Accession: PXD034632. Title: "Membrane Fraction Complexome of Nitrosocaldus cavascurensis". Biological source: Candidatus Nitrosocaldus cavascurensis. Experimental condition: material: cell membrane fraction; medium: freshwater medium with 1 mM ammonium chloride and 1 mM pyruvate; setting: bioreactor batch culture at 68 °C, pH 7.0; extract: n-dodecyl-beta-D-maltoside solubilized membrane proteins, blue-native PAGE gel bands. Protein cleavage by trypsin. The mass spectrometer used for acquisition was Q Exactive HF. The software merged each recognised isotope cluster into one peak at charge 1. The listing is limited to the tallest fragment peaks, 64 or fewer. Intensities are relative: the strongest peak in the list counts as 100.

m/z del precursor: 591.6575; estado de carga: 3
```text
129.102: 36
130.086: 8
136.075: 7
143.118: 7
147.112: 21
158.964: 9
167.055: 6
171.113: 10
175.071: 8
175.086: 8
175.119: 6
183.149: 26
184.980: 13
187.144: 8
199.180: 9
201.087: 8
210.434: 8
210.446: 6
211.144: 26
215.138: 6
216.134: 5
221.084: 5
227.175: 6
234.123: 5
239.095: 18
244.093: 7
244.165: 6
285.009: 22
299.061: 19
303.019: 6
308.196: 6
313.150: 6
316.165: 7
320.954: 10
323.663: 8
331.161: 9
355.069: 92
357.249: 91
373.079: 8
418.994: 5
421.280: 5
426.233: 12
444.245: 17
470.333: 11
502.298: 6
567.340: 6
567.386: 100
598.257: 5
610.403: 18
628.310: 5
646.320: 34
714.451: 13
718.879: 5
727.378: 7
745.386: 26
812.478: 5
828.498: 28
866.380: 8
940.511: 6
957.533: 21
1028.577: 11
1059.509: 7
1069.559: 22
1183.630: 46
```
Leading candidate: DSKIW(+15.99)VAENFPLPIK
Est. probability: 90%
Not ruled out: none in contention
Error: -0.1 ppm; Matched intensity: 59%; Bond coverage: 11 of 14; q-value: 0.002; Protein match: Uncharacterized protein (NCAV_1181, A0A2K5ARR9); Organism: Candidatus Nitrosocaldus
Assigned peaks:
y1-H2O: 129.102
y1-NH3: 130.086
int(VA-CO): 143.118
y1: 147.112
int(VA): 171.113
a2: 175.071
int(PL-CO): 183.149
int(AE): 201.087
int(PL): 211.144
int(SK): 216.134
int(EN): 244.093
int(PLP): 308.196
b3-H2O: 313.150
int(IW(+15.99)): 316.165
b5++: 323.663
b3: 331.161
y3: 357.249
int(PLPI): 421.280
b4-H2O: 426.233
b4: 444.245
y4: 470.333
y5: 567.386
b5-H2O: 628.310
b5: 646.320
y6: 714.451
b6-H2O: 727.378
b6: 745.386
y7: 828.498
y8-NH3: 940.511
y8: 957.533
y9: 1028.577
b9: 1059.509